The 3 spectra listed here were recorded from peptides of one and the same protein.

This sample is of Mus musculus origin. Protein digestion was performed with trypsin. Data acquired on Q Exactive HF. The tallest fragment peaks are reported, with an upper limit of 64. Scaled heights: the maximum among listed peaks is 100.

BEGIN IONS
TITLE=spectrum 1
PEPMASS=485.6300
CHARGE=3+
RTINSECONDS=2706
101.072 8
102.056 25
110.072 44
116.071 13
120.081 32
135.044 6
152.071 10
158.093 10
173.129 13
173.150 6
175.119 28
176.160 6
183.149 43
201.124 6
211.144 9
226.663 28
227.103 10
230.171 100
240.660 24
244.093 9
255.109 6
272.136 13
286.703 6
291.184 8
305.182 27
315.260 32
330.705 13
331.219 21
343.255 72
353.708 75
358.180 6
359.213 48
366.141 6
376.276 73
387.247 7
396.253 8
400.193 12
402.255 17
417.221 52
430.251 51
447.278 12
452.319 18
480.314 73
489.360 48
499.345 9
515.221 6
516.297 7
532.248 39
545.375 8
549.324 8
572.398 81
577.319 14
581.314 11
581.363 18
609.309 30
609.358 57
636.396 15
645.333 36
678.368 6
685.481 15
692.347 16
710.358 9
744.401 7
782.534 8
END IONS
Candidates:
1) [+229.1629]-IHEPIM[+15.9949]LK[+229.1629] (confidence 90%)
What each peak is:
Imm-E	102.056
Imm-H	110.072
intact tag	230.171
b2++	240.660
b3++	305.182
a1	315.260
b1	343.255
b4++	353.708
int. PIM[+15.9949]	358.180
y1	376.276
a2	452.319
b2	480.314
y2	489.360
y3-CH4SO	572.398
a3	581.363
b3	609.358
y3	636.396
y4-CH4SO	685.481
y5-CH4SO	782.534
Probably co-isolated: [+229.1629]-EAFTIMDQNR, charge 3, m/z 485.25; its peaks: y1 175.119, y3 417.221, b2 430.251, y4 532.248, b3 577.319, b4 678.368

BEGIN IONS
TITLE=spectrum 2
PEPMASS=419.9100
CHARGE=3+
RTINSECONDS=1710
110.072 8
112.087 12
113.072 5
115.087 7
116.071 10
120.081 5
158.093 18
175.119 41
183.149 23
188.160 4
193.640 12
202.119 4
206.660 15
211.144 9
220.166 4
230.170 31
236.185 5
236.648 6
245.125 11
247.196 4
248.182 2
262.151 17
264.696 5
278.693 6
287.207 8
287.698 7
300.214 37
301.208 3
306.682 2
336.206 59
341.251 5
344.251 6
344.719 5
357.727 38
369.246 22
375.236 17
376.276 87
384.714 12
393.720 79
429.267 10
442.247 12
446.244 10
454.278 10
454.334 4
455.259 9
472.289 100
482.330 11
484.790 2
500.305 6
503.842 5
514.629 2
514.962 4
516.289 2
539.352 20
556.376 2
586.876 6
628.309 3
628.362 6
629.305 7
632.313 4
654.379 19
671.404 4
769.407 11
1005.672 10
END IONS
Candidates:
1) [+229.1629]-RLGDDPLSR (confidence 99%)
What each peak is:
Imm-R-NH3	112.087
y1-NH3	158.093
y1	175.119
int. PL-CO	183.149
b1++	193.640
int. PL	211.144
intact tag	230.170
y4++	236.648
y2-NH3	245.125
y2	262.151
b3++	278.693
b4++	336.206
y3	375.236
b5-H2O++	384.714
b5++	393.720
b6++	442.247
y4-H2O	454.278
y4-NH3	455.259
y4	472.289
b2-NH3	482.330
b3-NH3	539.352
b3	556.376
b4-NH3	654.379
b4	671.404
b5-NH3	769.407

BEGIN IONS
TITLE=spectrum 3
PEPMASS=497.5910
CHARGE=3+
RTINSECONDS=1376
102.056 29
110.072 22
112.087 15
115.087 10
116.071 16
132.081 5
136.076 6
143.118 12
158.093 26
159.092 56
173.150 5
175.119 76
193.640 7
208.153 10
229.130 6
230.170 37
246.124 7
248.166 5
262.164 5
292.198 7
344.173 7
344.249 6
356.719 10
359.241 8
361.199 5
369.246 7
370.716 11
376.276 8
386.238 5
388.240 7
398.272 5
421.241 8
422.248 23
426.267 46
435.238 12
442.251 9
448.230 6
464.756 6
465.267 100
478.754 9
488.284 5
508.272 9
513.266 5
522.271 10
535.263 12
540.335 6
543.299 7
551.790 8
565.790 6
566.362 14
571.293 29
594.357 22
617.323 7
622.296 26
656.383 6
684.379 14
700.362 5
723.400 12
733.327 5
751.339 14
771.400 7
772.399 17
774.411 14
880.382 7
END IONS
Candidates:
1) [+229.1629]-RGPAEESSSWR (confidence 99%)
What each peak is:
Imm-E	102.056
Imm-R-NH3	112.087
y1-NH3	158.093
Imm-W	159.092
y1	175.119
b1++	193.640
intact tag	230.170
b3-NH3++	262.164
y2-NH3	344.173
y2	361.199
b5++	370.716
b2-NH3	426.267
b6++	435.238
y3	448.230
b7++	478.754
b8-H2O++	513.266
b8++	522.271
y4	535.263
b9++	565.790
b4-NH3	594.357
y5	622.296
b5-NH3	723.400
y6-H2O	733.327
y6	751.339
y7	880.382

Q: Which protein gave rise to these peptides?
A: Eukaryotic translation initiation factor 3 subunit A (Eif3a, P23116).

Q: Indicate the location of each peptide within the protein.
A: IHEPIMLK (46-53), RLGDDPLSR (877-885), RGPAEESSSWR (1211-1221).

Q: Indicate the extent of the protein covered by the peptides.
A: 28 of 1344 residues, which is 2%.